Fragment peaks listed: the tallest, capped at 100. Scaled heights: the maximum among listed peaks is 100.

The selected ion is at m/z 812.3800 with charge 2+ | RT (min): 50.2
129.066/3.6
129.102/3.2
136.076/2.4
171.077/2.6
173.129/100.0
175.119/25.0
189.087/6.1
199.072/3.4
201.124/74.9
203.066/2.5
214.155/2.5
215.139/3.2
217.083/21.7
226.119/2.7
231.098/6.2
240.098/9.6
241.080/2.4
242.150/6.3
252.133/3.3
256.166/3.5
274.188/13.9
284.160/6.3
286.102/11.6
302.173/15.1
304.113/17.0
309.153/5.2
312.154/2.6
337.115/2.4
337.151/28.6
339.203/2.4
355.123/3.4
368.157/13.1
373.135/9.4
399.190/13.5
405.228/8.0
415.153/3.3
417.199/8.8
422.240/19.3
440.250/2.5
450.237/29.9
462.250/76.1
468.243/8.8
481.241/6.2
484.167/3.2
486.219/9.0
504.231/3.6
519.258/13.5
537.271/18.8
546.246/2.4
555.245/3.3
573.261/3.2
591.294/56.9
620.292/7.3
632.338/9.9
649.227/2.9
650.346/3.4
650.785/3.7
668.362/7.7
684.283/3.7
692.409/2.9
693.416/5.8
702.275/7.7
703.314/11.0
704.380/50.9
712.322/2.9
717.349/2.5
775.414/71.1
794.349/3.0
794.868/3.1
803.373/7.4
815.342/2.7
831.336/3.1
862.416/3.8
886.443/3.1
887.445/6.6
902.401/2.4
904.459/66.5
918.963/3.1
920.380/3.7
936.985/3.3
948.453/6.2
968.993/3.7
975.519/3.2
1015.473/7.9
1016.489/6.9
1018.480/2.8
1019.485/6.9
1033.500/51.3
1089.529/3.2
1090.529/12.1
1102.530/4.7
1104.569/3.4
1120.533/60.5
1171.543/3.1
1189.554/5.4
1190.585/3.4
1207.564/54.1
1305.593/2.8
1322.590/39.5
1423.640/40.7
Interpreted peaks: 175.12 -> y1 +R | 274.19 -> y2 +V | 405.23 -> y3 +M | 462.25 -> y4 +G | 591.29 -> y5 +E | 704.38 -> y6 +L | 775.41 -> y7 +A | 904.46 -> y8 +E | 1033.50 -> y9 +E | 1120.53 -> y10 +S | 1207.56 -> y11 +S | 1322.59 -> y12 +D | 1423.64 -> y13 +T | 712.32 -> y13 2+ | 201.12 -> b2 +SL | 302.17 -> b3 +T | 417.20 -> b4 +D | 504.23 -> b5 +S | 920.38 -> b9 | 886.44 -> y8-H2O | 1102.53 -> y10-H2O | 1189.55 -> y11-H2O | 703.31 -> y13-H2O 2+ | 284.16 -> b3-H2O | 399.19 -> b4-H2O | 486.22 -> b5-H2O | 831.34 -> b8-H2O | 173.13 -> a2 | 803.37 -> precursor-H2O 2+ | 189.09 -> internal TD-CO | 199.07 -> internal TD-H2O | 203.07 -> internal DS | 215.14 -> internal LT | 217.08 -> internal TD | 286.10 -> internal TDS-H2O | 304.11 -> internal TDS
Potential peptides:
* SLTDSSEEALEGMVR 0.99
Precursor mass error: -0.2 ppm; Matched intensity: 71%; Cleavages seen: 13 of 14; From protein: Connector enhancer of kinase suppressor of ras 1 (CNKSR1, Q969H4); Species: Homo sapiens; Order not fixed by the main ion series: S1-L2

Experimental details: In terms of species, the sample is from Homo sapiens. Note that fragmentation was by HCD.